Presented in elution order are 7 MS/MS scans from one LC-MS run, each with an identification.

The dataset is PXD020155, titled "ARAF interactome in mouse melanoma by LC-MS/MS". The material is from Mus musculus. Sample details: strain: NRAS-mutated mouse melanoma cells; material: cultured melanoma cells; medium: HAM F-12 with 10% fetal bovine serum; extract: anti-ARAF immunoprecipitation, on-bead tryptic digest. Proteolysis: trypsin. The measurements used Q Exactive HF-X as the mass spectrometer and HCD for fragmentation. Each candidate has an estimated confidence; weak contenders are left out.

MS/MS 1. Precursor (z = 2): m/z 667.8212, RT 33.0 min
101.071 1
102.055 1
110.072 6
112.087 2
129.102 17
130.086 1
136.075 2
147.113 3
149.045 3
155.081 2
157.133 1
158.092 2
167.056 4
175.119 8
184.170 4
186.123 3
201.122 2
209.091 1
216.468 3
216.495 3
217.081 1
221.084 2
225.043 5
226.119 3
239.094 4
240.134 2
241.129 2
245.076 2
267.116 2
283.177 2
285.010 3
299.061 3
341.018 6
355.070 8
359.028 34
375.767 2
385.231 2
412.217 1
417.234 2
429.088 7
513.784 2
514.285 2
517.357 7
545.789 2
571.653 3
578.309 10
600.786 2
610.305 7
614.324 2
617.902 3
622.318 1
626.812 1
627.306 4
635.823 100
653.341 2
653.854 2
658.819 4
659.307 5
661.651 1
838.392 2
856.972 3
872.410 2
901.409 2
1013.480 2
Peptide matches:
* DEQEREILM(ox)R | high, 90%
Modifications: oxidation on M9
Elemental formula: C53H91N17O21S
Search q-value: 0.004
Source protein: TATA-box binding protein associated factor 4 (Taf4, E9QAP7)
Peak assignments:
101.071 1 Q immonium
102.055 1 E immonium
110.072 6 none
112.087 2 R-NH3 immonium
129.102 17 none
130.086 1 none
136.075 2 none
147.113 3 none
149.045 3 none
155.081 2 none
157.133 1 none
158.092 2 y1-NH3
167.056 4 none
175.119 8 y1
184.170 4 none
186.123 3 none
201.122 2 none
209.091 1 none
216.468 3 none
216.495 3 none
217.081 1 a2
221.084 2 none
225.043 5 none
226.119 3 none
239.094 4 none
240.134 2 none
241.129 2 none
245.076 2 b2
267.116 2 none
283.177 2 none
285.010 3 none
299.061 3 none
341.018 6 none
355.070 8 none
359.028 34 none
375.767 2 none
385.231 2 none
412.217 1 none
417.234 2 y6++
429.088 7 none
513.784 2 y8-CH4SO++
514.285 2 y8-CH4SO++ M+1
517.357 7 none
545.789 2 y8++
571.653 3 none
578.309 10 y9-CH4SO++
600.786 2 none
610.305 7 y9++
614.324 2 none
617.902 3 none
622.318 1 none
626.812 1 none
627.306 4 none
635.823 100 precursor-CH4SO++
653.341 2 none
653.854 2 none
658.819 4 precursor-H2O++
659.307 5 precursor-NH3++
661.651 1 none
838.392 2 none
856.972 3 none
872.410 2 none
901.409 2 none
1013.480 2 b8

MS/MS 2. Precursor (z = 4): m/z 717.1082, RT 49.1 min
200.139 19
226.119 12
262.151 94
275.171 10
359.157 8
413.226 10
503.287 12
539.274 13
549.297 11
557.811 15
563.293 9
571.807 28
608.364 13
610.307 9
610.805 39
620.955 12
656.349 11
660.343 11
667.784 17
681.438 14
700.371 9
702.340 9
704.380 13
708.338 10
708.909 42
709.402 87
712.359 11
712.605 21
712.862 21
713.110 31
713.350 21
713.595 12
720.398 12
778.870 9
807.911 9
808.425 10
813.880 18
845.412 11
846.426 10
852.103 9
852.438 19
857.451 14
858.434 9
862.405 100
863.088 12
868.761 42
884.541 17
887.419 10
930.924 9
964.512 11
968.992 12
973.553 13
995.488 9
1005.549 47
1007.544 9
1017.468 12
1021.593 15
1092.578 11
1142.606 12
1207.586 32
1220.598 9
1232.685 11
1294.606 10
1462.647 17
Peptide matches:
* QRQPPLLGDHPAEYGEGRGFPSVDSR | high, 90%
Modifications: none
Elemental formula: C124H189N39O40
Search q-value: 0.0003
Source protein: Heterogeneous nuclear ribonucleoprotein L (Hnrnpl, G5E924)
Peak assignments:
200.139 19 none
226.119 12 none
262.151 94 y2
275.171 10 none
359.157 8 none
413.226 10 b3
503.287 12 none
539.274 13 y10++
549.297 11 none
557.811 15 none
563.293 9 b10-NH3++
571.807 28 b10++
608.364 13 none
610.307 9 none
610.805 39 none
620.955 12 y17+++
656.349 11 none
660.343 11 none
667.784 17 none
681.438 14 none
700.371 9 none
702.340 9 none
704.380 13 none
708.338 10 none
708.909 42 none
709.402 87 none
712.359 11 none
712.605 21 precursor-H2O++++
712.862 21 precursor-H2O++++ M+1
713.110 31 precursor-H2O++++ M+2
713.350 21 none
713.595 12 none
720.398 12 none
778.870 9 none
807.911 9 none
808.425 10 none
813.880 18 y15++
845.412 11 none
846.426 10 none
852.103 9 none
852.438 19 none
857.451 14 none
858.434 9 none
862.405 100 y16++
863.088 12 none
868.761 42 b24+++
884.541 17 none
887.419 10 none
930.924 9 none
964.512 11 none
968.992 12 none
973.553 13 none
995.488 9 none
1005.549 47 b9
1007.544 9 none
1017.468 12 none
1021.593 15 none
1092.578 11 none
1142.606 12 b10
1207.586 32 none
1220.598 9 none
1232.685 11 none
1294.606 10 none
1462.647 17 none

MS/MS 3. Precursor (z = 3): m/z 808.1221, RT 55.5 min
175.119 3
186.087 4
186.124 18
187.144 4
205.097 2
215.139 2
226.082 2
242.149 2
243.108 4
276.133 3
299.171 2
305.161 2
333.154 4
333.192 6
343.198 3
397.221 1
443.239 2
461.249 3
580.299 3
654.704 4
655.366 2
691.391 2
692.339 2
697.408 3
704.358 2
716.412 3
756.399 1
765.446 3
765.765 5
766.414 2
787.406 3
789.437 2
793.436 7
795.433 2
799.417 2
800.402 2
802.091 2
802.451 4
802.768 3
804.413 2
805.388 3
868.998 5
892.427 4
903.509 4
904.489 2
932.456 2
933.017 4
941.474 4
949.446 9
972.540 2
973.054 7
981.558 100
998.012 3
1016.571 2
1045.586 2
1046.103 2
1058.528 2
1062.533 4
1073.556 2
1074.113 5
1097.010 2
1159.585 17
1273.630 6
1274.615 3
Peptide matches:
* GAFGKPQGTVARVHIGQVIMSIR | high, 90%
Modifications: none
Elemental formula: C107H180N34O28S
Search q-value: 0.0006
Peak assignments:
175.119 3 y1
186.087 4 int(QG)
186.124 18 int(GK)
187.144 4 none
205.097 2 int(FG)
215.139 2 none
226.082 2 none
242.149 2 none
243.108 4 none
276.133 3 b3
299.171 2 int(IGQ)
305.161 2 a4
333.154 4 b4
333.192 6 int(FGK)
343.198 3 none
397.221 1 none
443.239 2 b5-H2O
461.249 3 b5
580.299 3 none
654.704 4 none
655.366 2 none
691.391 2 none
692.339 2 none
697.408 3 none
704.358 2 none
716.412 3 y20+++
756.399 1 none
765.446 3 none
765.765 5 none
766.414 2 none
787.406 3 none
789.437 2 none
793.436 7 none
795.433 2 none
799.417 2 none
800.402 2 none
802.091 2 none
802.451 4 precursor-NH3+++
802.768 3 none
804.413 2 none
805.388 3 none
868.998 5 y16++
892.427 4 none
903.509 4 y8
904.489 2 none
932.456 2 none
933.017 4 y17++
941.474 4 none
949.446 9 none
972.540 2 y18-H2O++
973.054 7 y18-NH3++
981.558 100 y18++
998.012 3 none
1016.571 2 none
1045.586 2 y19++
1046.103 2 none
1058.528 2 none
1062.533 4 none
1073.556 2 none
1074.113 5 y20++
1097.010 2 none
1159.585 17 none
1273.630 6 none
1274.615 3 none

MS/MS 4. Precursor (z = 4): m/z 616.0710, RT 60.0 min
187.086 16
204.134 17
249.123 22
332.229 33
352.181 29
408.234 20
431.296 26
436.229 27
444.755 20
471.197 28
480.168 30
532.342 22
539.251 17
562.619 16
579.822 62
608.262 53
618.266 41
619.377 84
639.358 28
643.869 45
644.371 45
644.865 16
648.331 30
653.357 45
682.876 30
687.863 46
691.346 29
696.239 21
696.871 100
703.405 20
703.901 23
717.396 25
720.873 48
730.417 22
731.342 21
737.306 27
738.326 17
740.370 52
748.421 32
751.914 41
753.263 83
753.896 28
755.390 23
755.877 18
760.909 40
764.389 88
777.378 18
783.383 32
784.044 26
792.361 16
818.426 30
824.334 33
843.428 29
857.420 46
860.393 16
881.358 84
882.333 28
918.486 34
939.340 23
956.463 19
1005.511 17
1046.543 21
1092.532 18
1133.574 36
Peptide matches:
* GLQHPNIVRFYDSWESTVKGK | high, 90%
Modifications: none
Elemental formula: C112H169N31O32
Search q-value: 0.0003
Source protein: Serine/threonine-protein kinase WNK1 (Wnk1, P83741)
Peak assignments:
187.086 16 none
204.134 17 y2
249.123 22 none
332.229 33 y3
352.181 29 none
408.234 20 a4
431.296 26 y4
436.229 27 b4
444.755 20 none
471.197 28 none
480.168 30 none
532.342 22 y5
539.251 17 none
562.619 16 none
579.822 62 none
608.262 53 none
618.266 41 none
619.377 84 y6
639.358 28 none
643.869 45 none
644.371 45 none
644.865 16 none
648.331 30 none
653.357 45 none
682.876 30 none
687.863 46 none
691.346 29 none
696.239 21 none
696.871 100 none
703.405 20 none
703.901 23 none
717.396 25 none
720.873 48 b12++
730.417 22 none
731.342 21 none
737.306 27 none
738.326 17 none
740.370 52 none
748.421 32 y7
751.914 41 none
753.263 83 none
753.896 28 none
755.390 23 b13-H2O++
755.877 18 b13-NH3++
760.909 40 none
764.389 88 b13++
777.378 18 none
783.383 32 none
784.044 26 none
792.361 16 none
818.426 30 none
824.334 33 none
843.428 29 none
857.420 46 b14++
860.393 16 none
881.358 84 none
882.333 28 none
918.486 34 none
939.340 23 none
956.463 19 b16-H2O++
1005.511 17 none
1046.543 21 none
1092.532 18 none
1133.574 36 none

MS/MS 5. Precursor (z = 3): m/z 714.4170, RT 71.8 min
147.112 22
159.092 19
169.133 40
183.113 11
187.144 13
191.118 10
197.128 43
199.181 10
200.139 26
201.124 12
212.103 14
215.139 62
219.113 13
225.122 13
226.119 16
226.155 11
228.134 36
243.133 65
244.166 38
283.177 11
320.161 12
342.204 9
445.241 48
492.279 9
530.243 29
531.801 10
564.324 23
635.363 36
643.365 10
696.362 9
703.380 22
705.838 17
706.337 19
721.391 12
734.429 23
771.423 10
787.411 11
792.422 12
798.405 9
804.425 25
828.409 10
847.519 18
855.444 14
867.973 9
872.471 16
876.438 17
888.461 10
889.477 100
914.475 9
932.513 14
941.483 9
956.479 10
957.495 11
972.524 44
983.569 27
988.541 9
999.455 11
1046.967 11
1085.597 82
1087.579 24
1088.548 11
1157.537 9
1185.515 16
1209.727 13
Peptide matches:
* ILREGSVLDILKTPGFASPK | high, 90%
Modifications: none
Elemental formula: C98H165N25O28
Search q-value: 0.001
Source protein: Nuclear pore complex protein Nup153 (Nup153, E9Q3G8)
Peak assignments:
147.112 22 y1
159.092 19 none
169.133 40 none
183.113 11 none
187.144 13 none
191.118 10 none
197.128 43 none
199.181 10 a2
200.139 26 none
201.124 12 none
212.103 14 none
215.139 62 none
219.113 13 none
225.122 13 none
226.119 16 none
226.155 11 y2-H2O
228.134 36 none
243.133 65 none
244.166 38 y2
283.177 11 none
320.161 12 none
342.204 9 none
445.241 48 none
492.279 9 b9++
530.243 29 none
531.801 10 none
564.324 23 none
635.363 36 none
643.365 10 none
696.362 9 none
703.380 22 y7
705.838 17 none
706.337 19 none
721.391 12 none
734.429 23 y14-H2O++
771.423 10 none
787.411 11 y8-NH3
792.422 12 none
798.405 9 none
804.425 25 y8
828.409 10 none
847.519 18 none
855.444 14 none
867.973 9 none
872.471 16 none
876.438 17 none
888.461 10 none
889.477 100 none
914.475 9 none
932.513 14 y9
941.483 9 none
956.479 10 none
957.495 11 none
972.524 44 none
983.569 27 b9
988.541 9 none
999.455 11 none
1046.967 11 none
1085.597 82 none
1087.579 24 none
1088.548 11 none
1157.537 9 none
1185.515 16 none
1209.727 13 b11

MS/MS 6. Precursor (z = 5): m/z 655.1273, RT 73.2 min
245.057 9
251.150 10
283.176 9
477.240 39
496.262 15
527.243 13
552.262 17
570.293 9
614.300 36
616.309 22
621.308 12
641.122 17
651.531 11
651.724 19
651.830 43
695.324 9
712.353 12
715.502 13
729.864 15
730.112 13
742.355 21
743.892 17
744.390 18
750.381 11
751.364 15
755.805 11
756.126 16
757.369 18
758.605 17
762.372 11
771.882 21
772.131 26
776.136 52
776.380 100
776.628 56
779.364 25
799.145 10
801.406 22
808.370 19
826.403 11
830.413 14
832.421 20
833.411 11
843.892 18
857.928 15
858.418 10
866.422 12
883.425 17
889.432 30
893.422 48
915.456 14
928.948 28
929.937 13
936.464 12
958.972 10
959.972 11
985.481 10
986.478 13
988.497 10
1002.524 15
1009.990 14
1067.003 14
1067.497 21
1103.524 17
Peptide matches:
* AVADYVRNIHDTSDLDAIAKDVFQHSQSR | very high, 99%
Modifications: none
Elemental formula: C140H219N43O48
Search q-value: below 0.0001
Source protein: Constitutive coactivator of PPAR-gamma-like protein 1 (FAM120A, Q6A0A9)
Peak assignments:
245.057 9 none
251.150 10 int(IH)
283.176 9 none
477.240 39 y4
496.262 15 y13+++
527.243 13 none
552.262 17 y9++
570.293 9 b10++
614.300 36 y5
616.309 22 y10++
621.308 12 none
641.122 17 none
651.531 11 precursor-H2O^5
651.724 19 precursor-NH3^5
651.830 43 y11++
695.324 9 none
712.353 12 none
715.502 13 none
729.864 15 none
730.112 13 none
742.355 21 y6
743.892 17 y13++
744.390 18 y13++ M+1
750.381 11 none
751.364 15 none
755.805 11 none
756.126 16 none
757.369 18 y20+++
758.605 17 none
762.372 11 none
771.882 21 none
772.131 26 none
776.136 52 none
776.380 100 none
776.628 56 none
779.364 25 b14++
799.145 10 none
801.406 22 y14++
808.370 19 none
826.403 11 none
830.413 14 none
832.421 20 none
833.411 11 none
843.892 18 none
857.928 15 none
858.418 10 none
866.422 12 none
883.425 17 none
889.432 30 y7
893.422 48 b16++
915.456 14 y16++
928.948 28 b17++
929.937 13 none
936.464 12 none
958.972 10 y17++
959.972 11 none
985.481 10 b18++
986.478 13 none
988.497 10 y8
1002.524 15 b9
1009.990 14 none
1067.003 14 y19++
1067.497 21 y19++ M+1
1103.524 17 y9

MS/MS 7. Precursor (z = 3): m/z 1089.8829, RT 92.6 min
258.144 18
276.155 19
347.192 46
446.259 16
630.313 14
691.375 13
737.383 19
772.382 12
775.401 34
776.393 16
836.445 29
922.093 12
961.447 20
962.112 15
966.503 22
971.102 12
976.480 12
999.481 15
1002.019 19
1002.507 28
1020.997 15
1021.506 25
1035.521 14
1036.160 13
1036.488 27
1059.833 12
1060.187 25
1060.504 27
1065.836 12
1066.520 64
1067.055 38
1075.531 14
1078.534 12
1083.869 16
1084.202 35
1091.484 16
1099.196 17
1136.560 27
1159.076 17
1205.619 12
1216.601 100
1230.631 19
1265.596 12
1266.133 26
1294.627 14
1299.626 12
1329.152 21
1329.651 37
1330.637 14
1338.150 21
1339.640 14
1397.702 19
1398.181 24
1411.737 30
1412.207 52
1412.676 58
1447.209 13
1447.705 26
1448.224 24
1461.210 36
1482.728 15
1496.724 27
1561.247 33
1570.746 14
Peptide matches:
* VGMLWREAGLSWREFLAEGQDVGSFVAEK | high, 90%
Modifications: none
Elemental formula: C148H223N39O43S
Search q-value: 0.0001
Source protein: Eukaryotic translation initiation factor 4 gamma 1 (Eif4g1, Q6NZJ6)
Peak assignments:
258.144 18 y2-H2O
276.155 19 y2
347.192 46 y3
446.259 16 y4
630.313 14 none
691.375 13 none
737.383 19 y7
772.382 12 none
775.401 34 none
776.393 16 none
836.445 29 y8
922.093 12 none
961.447 20 none
962.112 15 none
966.503 22 b16++
971.102 12 none
976.480 12 none
999.481 15 none
1002.019 19 b17++
1002.507 28 none
1020.997 15 none
1021.506 25 none
1035.521 14 none
1036.160 13 none
1036.488 27 none
1059.833 12 none
1060.187 25 none
1060.504 27 none
1065.836 12 none
1066.520 64 b18++
1067.055 38 none
1075.531 14 none
1078.534 12 none
1083.869 16 precursor-H2O+++
1084.202 35 precursor-NH3+++
1091.484 16 none
1099.196 17 none
1136.560 27 y11
1159.076 17 b20++
1205.619 12 none
1216.601 100 b21++
1230.631 19 none
1265.596 12 y12
1266.133 26 b22++
1294.627 14 b23++
1299.626 12 none
1329.152 21 b24-H2O++
1329.651 37 b24-NH3++
1330.637 14 none
1338.150 21 b24++
1339.640 14 none
1397.702 19 none
1398.181 24 none
1411.737 30 none
1412.207 52 none
1412.676 58 none
1447.209 13 none
1447.705 26 none
1448.224 24 none
1461.210 36 b26++
1482.728 15 none
1496.724 27 b27++
1561.247 33 b28++
1570.746 14 none